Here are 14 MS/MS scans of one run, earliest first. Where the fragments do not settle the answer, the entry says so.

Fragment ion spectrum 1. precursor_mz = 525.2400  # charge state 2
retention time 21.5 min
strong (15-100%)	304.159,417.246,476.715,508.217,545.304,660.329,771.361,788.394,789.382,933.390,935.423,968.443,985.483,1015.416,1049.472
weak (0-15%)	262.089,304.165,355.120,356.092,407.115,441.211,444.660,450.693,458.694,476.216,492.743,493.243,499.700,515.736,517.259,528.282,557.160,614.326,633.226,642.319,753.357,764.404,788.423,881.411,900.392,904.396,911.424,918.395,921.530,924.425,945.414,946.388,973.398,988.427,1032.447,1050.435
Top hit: NM(+15.99)QN(+0.98)QLER
Est. probability: 98%
Alternatives: none
Fragment matches: 304.159 [y2]; 417.246 [y3]; 545.304 [y4]; 660.329 [y5]; 788.394 [y6]; 935.423 [y7]; 262.089 [b2]; 633.226 [b5]; 528.282 [y4-NH3]; 642.319 [y5-H2O]; 771.361 [y6-NH3]; 918.395 [y7-NH3]; 1049.472 [prec]

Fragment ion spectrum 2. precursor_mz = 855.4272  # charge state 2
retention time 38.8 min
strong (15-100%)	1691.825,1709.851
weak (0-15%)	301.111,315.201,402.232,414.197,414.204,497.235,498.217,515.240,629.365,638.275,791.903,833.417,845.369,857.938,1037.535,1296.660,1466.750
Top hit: QN(+0.98)GLTSAGDVHQVSPAK
Est. probability: 90%
Alternatives: none
Fragment matches: 315.201 [y3]; 402.232 [y4]; 629.365 [y6]; 1037.535 [y10]; 1296.660 [y13]; 1466.750 [y15]; 301.111 [b3]; 414.197 [b4]; 515.240 [b5]; 845.369 [b9]; 497.235 [b5-H2O]; 498.217 [b5-NH3]

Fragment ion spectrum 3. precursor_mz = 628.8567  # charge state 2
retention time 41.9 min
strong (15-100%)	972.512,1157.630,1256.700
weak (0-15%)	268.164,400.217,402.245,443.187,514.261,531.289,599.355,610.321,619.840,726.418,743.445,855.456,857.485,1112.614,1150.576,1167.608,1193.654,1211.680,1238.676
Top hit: VK(+57.02)DNLVELNR
Est. probability: 85%
Alternatives: none
Fragment matches: 402.245 [y3]; 531.289 [y4]; 743.445 [y6]; 857.485 [y7]; 972.512 [y8]; 1157.630 [y9]; 400.217 [b3]; 514.261 [b4]; 726.418 [b6]; 855.456 [b7]; 268.164 [b2-NH3]; 610.321 [b5-NH3]; 619.840 [prec-H2O++]; 1256.700 [prec]

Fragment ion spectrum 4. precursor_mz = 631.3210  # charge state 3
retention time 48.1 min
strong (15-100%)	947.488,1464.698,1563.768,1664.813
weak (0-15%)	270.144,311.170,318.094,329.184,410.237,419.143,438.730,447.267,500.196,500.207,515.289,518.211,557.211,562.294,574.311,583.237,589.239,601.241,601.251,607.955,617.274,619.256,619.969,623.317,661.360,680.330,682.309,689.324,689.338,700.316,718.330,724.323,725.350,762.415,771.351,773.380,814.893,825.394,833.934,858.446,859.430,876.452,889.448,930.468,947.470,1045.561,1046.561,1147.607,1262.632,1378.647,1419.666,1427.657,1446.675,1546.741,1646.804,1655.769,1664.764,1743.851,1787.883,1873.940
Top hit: NITVSDDTVANTVDK(+57.02)SR
Est. probability: 60%
Alternatives: none
Fragment matches: 447.267 [y3]; 562.294 [y4]; 661.360 [y5]; 762.415 [y6]; 876.452 [y7]; 438.730 [y7++]; 947.488 [y8]; 1046.561 [y9]; 1147.607 [y10]; 574.311 [y10++]; 1262.632 [y11]; 689.338 [y12++]; 1464.698 [y13]; 1563.768 [y14]; 1664.813 [y15]; 889.448 [y16++]; 329.184 [b3]; 515.289 [b5]; 859.430 [b16++]; 858.446 [y7-H2O]; 930.468 [y8-NH3]; 623.317 [y11-NH3++]; 680.330 [y12-H2O++]; 1446.675 [y13-H2O]; 724.323 [y13-NH3++]; 1546.741 [y14-NH3]; 773.380 [y14-H2O++]; 1646.804 [y15-H2O]; 311.170 [b3-H2O]; 410.237 [b4-H2O]; 1427.657 [b14-H2O]; 318.094 [internal SDD]; 419.143 [internal SDDT]

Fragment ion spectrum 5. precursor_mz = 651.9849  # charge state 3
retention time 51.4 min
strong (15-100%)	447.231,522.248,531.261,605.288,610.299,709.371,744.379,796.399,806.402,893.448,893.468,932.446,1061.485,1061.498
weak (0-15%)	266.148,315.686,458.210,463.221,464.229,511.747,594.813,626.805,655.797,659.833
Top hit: TSK(+57.02)PSVSGMEPSVFSSNR
Est. probability: 30%
Alternatives: (+57.02)-TSKPSVSGMEPSVFSSNR (confidence 5%)
Fragment matches (first sequence): 463.221 [y4]; 610.299 [y5]; 709.371 [y6]; 796.399 [y7]; 893.448 [y8]; 447.231 [y8++]; 511.747 [y9++]; 744.379 [b7]; 932.446 [b9]; 1061.498 [b10]; 458.210 [b9-NH3++]; 522.248 [b10-H2O++]

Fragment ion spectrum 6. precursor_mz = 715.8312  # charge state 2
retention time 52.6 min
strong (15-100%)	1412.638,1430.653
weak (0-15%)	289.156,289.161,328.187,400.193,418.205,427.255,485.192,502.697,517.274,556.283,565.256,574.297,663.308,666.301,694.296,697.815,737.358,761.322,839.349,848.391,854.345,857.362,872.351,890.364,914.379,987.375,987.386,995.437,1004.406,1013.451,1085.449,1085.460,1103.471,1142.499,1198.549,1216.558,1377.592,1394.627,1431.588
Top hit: DVLVNEYGVEGGR, carrying an aluminium ion in place of three protons (+23.958 Da) at an undetermined site
Est. probability: 90%
Alternatives: none
Fragment matches: 289.161 [y3]; 418.205 [y4]; 517.274 [y5]; 574.297 [y6]; 737.358 [y7]; 890.364 [y8]; 1004.406 [y9]; 502.697 [y9++]; 1103.471 [y10]; 1216.558 [y11]; 328.187 [b3]; 427.255 [b4]; 694.296 [b6]; 857.362 [b7]; 914.379 [b8]; 1013.451 [b9]; 1142.499 [b10]; 400.193 [y4-H2O]; 556.283 [y6-H2O]; 872.351 [y8-H2O]; 987.375 [y9-NH3]; 1085.460 [y10-H2O]; 1198.549 [y11-H2O]; 839.349 [b7-H2O]; 995.437 [b9-H2O]; 666.301 [a6]; 1430.653 [prec]

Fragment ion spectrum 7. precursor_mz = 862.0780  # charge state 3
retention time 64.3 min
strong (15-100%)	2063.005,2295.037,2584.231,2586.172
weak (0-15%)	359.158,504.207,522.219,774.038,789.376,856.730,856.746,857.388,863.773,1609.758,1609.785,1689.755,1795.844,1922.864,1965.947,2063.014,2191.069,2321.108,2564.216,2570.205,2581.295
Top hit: YTEQPGIWNGTPYEVVQDK(+57.02)M(+15.99)R
Est. probability: 30%
Alternatives: none
Fragment matches: 1609.758 [y13]; 1795.844 [y14]; 1965.947 [y16]; 2063.005 [y17]; 2191.069 [y18]; 774.038 [y19+++]; 522.219 [b4]; 789.376 [b7]; 504.207 [b4-H2O]; 359.158 [internal TEQ]

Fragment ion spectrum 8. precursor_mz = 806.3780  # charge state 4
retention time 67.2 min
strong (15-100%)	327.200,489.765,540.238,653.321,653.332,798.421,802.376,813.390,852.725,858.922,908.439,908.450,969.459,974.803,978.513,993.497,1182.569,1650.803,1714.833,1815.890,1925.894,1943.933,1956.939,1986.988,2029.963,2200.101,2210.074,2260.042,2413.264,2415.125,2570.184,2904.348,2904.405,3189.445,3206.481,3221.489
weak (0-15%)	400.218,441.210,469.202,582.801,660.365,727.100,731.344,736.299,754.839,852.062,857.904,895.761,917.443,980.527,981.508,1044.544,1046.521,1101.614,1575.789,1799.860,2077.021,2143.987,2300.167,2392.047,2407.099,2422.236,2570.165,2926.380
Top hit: GGGEPAAIYFDNSQTGW(+31.99)YLGM(+15.99)DKDGQLKR
Est. probability: 30%
Alternatives: none
Fragment matches: 1714.833 [y14]; 857.904 [y14++]; 1815.890 [y15]; 908.439 [y15++]; 1943.933 [y16]; 2260.042 [y19]; 2407.099 [y20]; 2570.165 [y21]; 974.803 [y25+++]; 469.202 [b6]; 540.238 [b7]; 653.321 [b8]; 1925.894 [y16-H2O]; 2904.348 [y25-H2O]; 441.210 [a6]

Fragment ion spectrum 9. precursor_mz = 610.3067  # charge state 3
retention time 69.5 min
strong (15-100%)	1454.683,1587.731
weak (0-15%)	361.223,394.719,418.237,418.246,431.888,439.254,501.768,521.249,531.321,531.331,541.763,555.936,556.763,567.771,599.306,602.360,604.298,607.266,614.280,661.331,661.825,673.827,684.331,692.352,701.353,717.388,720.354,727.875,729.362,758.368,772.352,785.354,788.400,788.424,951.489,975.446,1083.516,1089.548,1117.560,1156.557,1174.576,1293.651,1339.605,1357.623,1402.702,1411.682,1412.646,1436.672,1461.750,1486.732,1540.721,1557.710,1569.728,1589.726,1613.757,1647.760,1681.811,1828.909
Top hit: LKPDEISAYADALGVSR plus an aluminium ion in place of three protons (+23.958 Da), site not determined
Est. probability: 90%
Alternatives: none
Fragment matches: 361.223 [y3]; 418.237 [y4]; 531.321 [y5]; 602.360 [y6]; 717.388 [y7]; 788.424 [y8]; 394.719 [y8++]; 951.489 [y9]; 1587.731 [y15]; 607.266 [b5]; 720.354 [b6]; 521.249 [b9++]; 556.763 [b10++]; 614.280 [b11++]; 1411.682 [b13]; 1569.728 [y15-H2O]; 785.354 [y15-H2O++]; 692.352 [a6]; 604.298 [prec-H2O+++]; 1828.909 [prec]

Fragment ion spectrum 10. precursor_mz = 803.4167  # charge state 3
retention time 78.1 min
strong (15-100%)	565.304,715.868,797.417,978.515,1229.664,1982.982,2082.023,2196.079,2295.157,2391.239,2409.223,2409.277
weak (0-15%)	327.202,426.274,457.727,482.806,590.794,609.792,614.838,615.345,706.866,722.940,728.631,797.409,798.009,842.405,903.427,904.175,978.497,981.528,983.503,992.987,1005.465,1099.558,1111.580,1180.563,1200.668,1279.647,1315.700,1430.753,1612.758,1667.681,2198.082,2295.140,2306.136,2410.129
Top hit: IVNVYRPESAVSDPD(+14.02)YIESLK
Est. probability: 20%
Alternatives: IVNVYRPESAVSDPDYIE(+14.02)SLK (confidence 15%)
Fragment matches (first sequence): 978.515 [y8]; 1180.563 [y10]; 590.794 [y10++]; 1279.647 [y11]; 1982.982 [y17]; 2082.023 [y18]; 2196.079 [y19]; 2295.157 [y20]; 327.202 [b3]; 426.274 [b4]; 565.304 [b10++]; 614.838 [b11++]; 1315.700 [b12]; 1430.753 [b13]; 715.868 [b13++]; 1111.580 [b10-H2O]; 706.866 [b13-H2O++]; 797.409 [prec-H2O+++]; 615.345 [b11++ iso1]

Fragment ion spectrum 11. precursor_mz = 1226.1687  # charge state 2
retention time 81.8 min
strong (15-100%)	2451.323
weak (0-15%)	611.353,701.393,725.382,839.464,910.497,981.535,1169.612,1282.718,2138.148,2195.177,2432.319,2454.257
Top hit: AALGANIN(+0.98)LAASTPQGSLVAAEAIAR
Est. probability: 45%
Alternatives: none
Fragment matches: 701.393 [y7]; 1282.718 [y13]; 611.353 [b7]; 839.464 [b9]; 910.497 [b10]; 981.535 [b11]; 1169.612 [b13]; 2451.323 [prec]

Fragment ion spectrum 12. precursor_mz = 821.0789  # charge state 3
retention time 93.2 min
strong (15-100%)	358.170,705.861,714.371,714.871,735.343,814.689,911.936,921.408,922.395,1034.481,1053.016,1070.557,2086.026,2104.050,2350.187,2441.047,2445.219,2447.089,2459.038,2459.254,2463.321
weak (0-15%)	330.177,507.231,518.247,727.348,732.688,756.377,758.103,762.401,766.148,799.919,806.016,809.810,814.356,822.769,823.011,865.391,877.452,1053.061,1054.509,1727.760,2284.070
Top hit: NSGVPALGQALGFNTIGEDLNW(+31.99)R
Est. probability: 40%
Alternatives: none
Fragment matches: 507.231 [y3]; 735.343 [y5]; 921.408 [y7]; 1034.481 [y8]; 727.348 [y12++]; 911.936 [y16++]; 2104.050 [y19]; 358.170 [b4]; 2086.026 [y19-H2O]; 877.452 [b10-H2O]; 330.177 [a4]

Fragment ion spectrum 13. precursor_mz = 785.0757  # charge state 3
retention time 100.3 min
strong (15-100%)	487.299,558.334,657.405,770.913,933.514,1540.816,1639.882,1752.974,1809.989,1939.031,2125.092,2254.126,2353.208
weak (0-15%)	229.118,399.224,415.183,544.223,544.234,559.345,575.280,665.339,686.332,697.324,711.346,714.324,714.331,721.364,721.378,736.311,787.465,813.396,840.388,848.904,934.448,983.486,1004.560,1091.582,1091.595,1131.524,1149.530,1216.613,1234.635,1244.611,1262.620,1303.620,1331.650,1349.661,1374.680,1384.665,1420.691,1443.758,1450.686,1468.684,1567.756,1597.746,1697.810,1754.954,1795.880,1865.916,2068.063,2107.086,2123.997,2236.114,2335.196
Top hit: no reliable match

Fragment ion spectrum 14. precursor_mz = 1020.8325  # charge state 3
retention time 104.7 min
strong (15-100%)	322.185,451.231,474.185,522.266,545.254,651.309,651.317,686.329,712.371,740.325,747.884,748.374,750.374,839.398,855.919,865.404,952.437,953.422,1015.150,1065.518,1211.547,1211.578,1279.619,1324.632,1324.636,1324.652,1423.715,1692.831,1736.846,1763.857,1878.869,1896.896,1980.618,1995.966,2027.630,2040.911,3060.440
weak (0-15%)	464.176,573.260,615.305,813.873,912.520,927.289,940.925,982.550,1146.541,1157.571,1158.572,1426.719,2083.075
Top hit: AN(+0.98)YNYIVDTGVIVADTADVLSDVEAEFR
Est. probability: 50%
Alternatives: ANYN(+0.98)YIVDTGVIVADTADVLSDVEAEFR (confidence 50%)
Fragment matches (first sequence): 322.185 [y2]; 451.231 [y3]; 522.266 [y4]; 651.309 [y5]; 750.374 [y6]; 865.404 [y7]; 952.437 [y8]; 1065.518 [y9]; 1279.619 [y11]; 1736.846 [y16]; 464.176 [b4]; 740.325 [b6]; 839.398 [b7]; 1211.547 [b11]; 1324.636 [b12]; 1423.715 [b13]; 1896.896 [b18]; 1995.966 [b19]; 1692.831 [b16-H2O]; 1763.857 [b17-H2O]; 1878.869 [b18-H2O]; 1015.150 [prec-NH3+++]

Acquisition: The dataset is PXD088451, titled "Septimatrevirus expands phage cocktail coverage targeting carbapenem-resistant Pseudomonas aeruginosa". Enzyme used for proteolysis: trypsin. For these measurements the instrument was timsTOF HT.